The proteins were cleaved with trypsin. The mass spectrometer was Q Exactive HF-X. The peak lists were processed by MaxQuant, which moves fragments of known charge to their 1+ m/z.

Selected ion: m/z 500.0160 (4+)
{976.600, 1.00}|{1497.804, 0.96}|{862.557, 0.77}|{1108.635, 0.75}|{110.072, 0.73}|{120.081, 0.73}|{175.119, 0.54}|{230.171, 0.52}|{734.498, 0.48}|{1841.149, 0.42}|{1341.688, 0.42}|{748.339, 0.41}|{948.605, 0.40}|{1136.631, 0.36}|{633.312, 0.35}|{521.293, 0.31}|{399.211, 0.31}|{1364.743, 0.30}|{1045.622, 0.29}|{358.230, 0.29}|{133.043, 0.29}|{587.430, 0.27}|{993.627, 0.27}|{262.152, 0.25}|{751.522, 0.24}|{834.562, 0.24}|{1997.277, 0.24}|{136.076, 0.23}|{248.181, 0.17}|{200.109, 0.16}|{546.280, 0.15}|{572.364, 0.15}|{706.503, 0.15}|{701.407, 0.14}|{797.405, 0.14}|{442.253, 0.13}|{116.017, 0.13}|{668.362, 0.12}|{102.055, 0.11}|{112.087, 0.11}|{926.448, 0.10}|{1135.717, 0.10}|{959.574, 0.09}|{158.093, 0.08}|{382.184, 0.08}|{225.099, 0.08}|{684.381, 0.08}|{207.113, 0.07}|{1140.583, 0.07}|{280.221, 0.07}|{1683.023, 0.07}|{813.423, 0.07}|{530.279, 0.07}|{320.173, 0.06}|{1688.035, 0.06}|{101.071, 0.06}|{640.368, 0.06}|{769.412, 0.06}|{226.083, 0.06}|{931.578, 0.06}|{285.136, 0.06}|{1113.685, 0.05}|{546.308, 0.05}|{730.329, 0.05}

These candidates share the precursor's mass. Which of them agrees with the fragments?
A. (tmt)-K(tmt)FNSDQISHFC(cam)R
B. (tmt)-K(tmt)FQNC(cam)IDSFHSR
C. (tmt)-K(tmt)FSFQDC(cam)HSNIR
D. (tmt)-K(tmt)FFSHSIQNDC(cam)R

The answer is (tmt)-K(tmt)FQNC(cam)IDSFHSR, option B. b and y ions matched: 3 for A, 13 for B, 3 for C and 3 for D.

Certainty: near certain
Annotation: 101.071 -> imm. Q, 110.072 -> imm. H, 112.087 -> imm. R-17, 120.081 -> imm. F, 133.043 -> imm. C(cam), 158.093 -> y1-17, 175.119 -> y1, 200.109 -> y3^2, 225.099 -> internal-HS, 230.171 -> tag ion, 262.152 -> y2, 285.136 -> internal-FH, 382.184 -> y3-17, 399.211 -> y3, 546.280 -> y4, 587.430 -> b1, 633.312 -> y5, 706.503 -> a2, 730.329 -> y6-18, 734.498 -> b2, 748.339 -> y6, 834.562 -> a3, 862.557 -> b3, 948.605 -> a4, 959.574 -> b4-17, 976.600 -> b4, 1108.635 -> a5, 1136.631 -> b5, 1364.743 -> b7